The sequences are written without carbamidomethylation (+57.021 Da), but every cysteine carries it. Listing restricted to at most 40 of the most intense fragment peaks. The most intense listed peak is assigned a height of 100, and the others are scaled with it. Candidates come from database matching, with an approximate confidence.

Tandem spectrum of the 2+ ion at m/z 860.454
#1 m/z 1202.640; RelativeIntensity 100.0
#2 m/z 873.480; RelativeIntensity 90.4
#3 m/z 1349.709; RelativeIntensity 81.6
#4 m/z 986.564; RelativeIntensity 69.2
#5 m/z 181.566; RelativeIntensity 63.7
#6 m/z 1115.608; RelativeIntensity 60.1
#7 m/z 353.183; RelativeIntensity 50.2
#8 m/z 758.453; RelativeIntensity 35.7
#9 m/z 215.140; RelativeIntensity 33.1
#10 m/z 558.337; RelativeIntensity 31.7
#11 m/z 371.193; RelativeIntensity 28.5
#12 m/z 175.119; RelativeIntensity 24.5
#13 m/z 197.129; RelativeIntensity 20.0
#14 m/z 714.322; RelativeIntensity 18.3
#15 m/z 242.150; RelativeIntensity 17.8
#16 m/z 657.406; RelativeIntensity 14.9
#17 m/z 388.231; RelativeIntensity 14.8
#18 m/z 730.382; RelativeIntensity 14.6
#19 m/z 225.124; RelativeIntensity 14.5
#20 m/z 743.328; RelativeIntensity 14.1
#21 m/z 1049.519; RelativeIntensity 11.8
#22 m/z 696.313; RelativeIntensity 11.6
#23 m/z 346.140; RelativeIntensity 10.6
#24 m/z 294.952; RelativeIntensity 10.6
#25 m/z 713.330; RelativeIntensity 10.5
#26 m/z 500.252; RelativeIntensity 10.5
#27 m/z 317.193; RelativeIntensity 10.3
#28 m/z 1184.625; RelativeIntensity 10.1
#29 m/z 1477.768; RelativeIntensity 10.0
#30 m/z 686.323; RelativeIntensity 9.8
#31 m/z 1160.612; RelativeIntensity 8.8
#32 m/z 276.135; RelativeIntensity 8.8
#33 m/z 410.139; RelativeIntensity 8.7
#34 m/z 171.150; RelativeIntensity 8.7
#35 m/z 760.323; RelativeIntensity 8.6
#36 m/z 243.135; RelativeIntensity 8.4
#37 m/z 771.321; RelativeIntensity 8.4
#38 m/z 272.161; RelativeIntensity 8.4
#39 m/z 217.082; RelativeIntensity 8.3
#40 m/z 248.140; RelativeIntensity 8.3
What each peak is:
- y1+, 175.119
- a2+, 215.140
- internal-SE, 217.082
- b2-H2O+, 225.124
- internal-LQ, 242.150
- b2+, 243.135
- internal-QF-CO, 248.140
- internal-QF, 276.135
- y3+, 317.193
- b3-H2O+, 353.183
- b3+, 371.193
- y4+, 388.231
- b4-H2O+, 500.252
- y5+, 558.337
- y6+, 657.406
- y13-H2O++, 730.382
- y7+, 758.453
- y8+, 873.480
- y9+, 986.564
- y10+, 1115.608
- y11-H2O+, 1184.625
- y11+, 1202.640
- y12+, 1349.709
- y13+, 1477.768
Best hit: ELQFSEIDTVK[+42.0106]AAAR (confidence 0.99)
Theoretical neutral mass: 1718.8839 Da
Cleavages seen: 12 of 14
Taxon: Saccharomyces cerevisiae

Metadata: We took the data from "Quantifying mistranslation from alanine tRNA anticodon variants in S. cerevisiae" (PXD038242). Sample species: Saccharomyces cerevisiae. Recorded for this sample: material: cells; medium: medium lacking leucine and uracil. Digestion enzyme: trypsin. Fragmentation was carried out by HCD, with Orbitrap Eclipse as the instrument.